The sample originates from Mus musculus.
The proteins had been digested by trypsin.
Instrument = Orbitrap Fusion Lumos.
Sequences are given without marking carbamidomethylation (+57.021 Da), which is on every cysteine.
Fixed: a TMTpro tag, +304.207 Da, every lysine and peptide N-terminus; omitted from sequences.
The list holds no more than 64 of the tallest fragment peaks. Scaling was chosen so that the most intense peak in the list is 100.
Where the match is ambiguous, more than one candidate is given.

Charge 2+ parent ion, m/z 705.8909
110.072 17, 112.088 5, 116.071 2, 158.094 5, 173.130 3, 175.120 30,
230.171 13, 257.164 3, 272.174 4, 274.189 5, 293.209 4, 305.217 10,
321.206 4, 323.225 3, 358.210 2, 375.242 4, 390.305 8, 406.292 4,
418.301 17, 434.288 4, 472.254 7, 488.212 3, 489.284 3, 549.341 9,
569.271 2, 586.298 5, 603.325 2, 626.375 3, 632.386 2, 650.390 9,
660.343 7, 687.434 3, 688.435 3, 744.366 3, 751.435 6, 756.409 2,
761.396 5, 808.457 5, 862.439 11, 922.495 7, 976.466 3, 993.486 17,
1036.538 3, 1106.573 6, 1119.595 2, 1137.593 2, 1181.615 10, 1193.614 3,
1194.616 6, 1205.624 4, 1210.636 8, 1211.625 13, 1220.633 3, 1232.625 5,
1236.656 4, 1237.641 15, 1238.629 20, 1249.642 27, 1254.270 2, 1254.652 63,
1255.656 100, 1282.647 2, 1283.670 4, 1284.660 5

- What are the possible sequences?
  LMTTGNNTVR 0.99

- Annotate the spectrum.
  175.120 [y1], 274.189 [y2], 375.242 [y3], 489.284 [y4], 603.325 [y5], 660.343 [y6], 761.396 [y7], 862.439 [y8], 993.486 [y9], 418.301 [b1], 549.341 [b2], 650.390 [b3], 751.435 [b4], 808.457 [b5], 922.495 [b6], 1036.538 [b7], 1137.593 [b8], 1236.656 [b9], 158.094 [y1-NH3], 257.164 [y2-NH3], 358.210 [y3-NH3], 472.254 [y4-NH3], 586.298 [y5-NH3], 744.366 [y7-NH3], 976.466 [y9-NH3], 632.386 [b3-H2O], 1119.595 [b8-H2O], 390.305 [a1], 112.088 [Imm-R-NH3], 305.217 [whole tag]